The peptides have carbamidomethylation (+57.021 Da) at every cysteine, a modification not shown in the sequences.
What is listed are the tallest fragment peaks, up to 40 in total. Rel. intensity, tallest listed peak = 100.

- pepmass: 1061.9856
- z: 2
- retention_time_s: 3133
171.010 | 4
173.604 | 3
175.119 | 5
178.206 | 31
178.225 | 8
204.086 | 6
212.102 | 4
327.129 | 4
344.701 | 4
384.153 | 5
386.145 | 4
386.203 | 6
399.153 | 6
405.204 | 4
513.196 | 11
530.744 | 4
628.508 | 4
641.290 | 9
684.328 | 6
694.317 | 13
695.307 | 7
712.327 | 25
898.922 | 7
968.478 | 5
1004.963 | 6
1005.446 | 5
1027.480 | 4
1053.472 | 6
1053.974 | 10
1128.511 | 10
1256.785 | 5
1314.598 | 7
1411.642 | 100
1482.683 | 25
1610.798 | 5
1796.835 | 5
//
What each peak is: 175.12 is y1 | 212.10 is b2 | 327.13 is b3 | 384.15 is b4 | 386.20 is internal-GEKA | 399.15 is internal-PDGE | 513.20 is b5 | 641.29 is b6 | 684.33 is a7 | 694.32 is b7-H2O | 695.31 is b7-NH3 | 712.33 is b7 | 898.92 is y15++ | 968.48 is y8 | 1004.96 is y17++ | 1053.47 is p-NH3++ | 1053.97 is p-NH3++ M+1 | 1128.51 is y9 | 1314.60 is y10 | 1411.64 is y11 | 1482.68 is y12 | 1610.80 is y13 | 1796.84 is y15
Likeliest peptide: NPDGEKAPWCYTTNSQVR
Est. probability: 99%
Lower-ranked matches: nothing close
Calculated monoisotopic mass: 2121.9538 Da
Precursor error: +1.3 ppm
Intensity explained: 77%
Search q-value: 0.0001
Source protein: Plasminogen (PLG, P12545)
Residues: 326-343
Neutral mass: 2121.957 Da
Stretches of unproven order: Y11-V17

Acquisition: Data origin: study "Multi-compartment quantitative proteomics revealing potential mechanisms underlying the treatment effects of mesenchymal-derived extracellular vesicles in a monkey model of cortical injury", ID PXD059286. Species of origin: Macaca mulatta. Conditions of this sample: material: depleted plasma; health: cortical injury of primary motor cortex; time: 14 days after injury (before second infusion). The protease here was trypsin. Fragmentation by HCD; spectra measured on Orbitrap Fusion Lumos.